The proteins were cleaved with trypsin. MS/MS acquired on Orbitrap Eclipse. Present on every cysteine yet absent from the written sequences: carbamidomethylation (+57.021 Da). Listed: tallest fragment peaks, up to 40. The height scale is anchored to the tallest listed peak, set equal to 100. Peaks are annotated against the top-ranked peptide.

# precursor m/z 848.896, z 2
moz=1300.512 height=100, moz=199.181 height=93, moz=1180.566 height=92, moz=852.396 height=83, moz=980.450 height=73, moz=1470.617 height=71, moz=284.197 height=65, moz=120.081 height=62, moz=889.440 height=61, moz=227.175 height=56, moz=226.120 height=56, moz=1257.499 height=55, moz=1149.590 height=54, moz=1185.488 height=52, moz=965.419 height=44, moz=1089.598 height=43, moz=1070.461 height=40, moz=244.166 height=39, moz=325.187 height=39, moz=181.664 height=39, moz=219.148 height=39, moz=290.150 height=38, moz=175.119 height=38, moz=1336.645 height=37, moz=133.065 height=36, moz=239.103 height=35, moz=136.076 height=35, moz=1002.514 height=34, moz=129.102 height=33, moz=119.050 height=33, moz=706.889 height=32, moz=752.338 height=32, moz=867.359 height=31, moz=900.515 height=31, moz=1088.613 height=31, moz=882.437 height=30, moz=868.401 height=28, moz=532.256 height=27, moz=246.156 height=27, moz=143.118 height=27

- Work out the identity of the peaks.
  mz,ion
175.12,y1+ +R
246.16,y2+ +A
868.40,y7+
1070.46,y9+ +SD
1185.49,y10+ +D
1300.51,y11+ +D
1470.62,y13+ +GI
227.18,b2+ +II
284.20,b3+ +G
965.42,y8-H2O+
199.18,a2+
136.08,immonium Y

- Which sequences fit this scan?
  IIGIDDSDCALDYAR
Confidence in the match: 99%
Other candidates: none

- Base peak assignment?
  What appears at m/z 1300.512 is y11+, namely the last 11 residues (DDSDCALDYAR), charge 1+.

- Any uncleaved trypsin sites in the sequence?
  Missed sites: 0.